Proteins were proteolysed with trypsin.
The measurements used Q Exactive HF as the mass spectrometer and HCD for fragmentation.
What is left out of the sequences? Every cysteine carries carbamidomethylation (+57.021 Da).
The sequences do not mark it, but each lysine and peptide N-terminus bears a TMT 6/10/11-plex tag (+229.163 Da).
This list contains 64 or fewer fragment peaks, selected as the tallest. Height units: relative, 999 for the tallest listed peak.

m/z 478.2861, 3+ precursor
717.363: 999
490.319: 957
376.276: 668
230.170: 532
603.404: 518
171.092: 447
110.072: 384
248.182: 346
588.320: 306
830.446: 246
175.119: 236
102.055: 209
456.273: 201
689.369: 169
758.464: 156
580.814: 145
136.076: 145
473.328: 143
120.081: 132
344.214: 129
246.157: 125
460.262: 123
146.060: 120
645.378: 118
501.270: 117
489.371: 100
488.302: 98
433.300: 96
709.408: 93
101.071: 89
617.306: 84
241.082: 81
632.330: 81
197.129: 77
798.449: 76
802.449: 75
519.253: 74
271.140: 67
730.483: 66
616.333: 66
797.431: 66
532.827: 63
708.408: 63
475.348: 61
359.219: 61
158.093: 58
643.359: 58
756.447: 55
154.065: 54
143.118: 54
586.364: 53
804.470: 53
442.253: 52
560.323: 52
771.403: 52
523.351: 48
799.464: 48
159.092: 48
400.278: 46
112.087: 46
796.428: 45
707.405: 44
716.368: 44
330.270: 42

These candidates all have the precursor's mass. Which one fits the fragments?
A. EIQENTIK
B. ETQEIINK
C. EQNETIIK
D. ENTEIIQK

Candidate B.

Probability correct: 99%
Fragment annotation: immonium Q at 101.071, immonium E at 102.055, tag ion at 230.170, y1 at 376.276, b2-H2O at 442.253, b2 at 460.262, y2 at 490.319, a3 at 560.323, b3 at 588.320, y3 at 603.404, a4 at 689.369, b4 at 717.363, a5 at 802.449, b5 at 830.446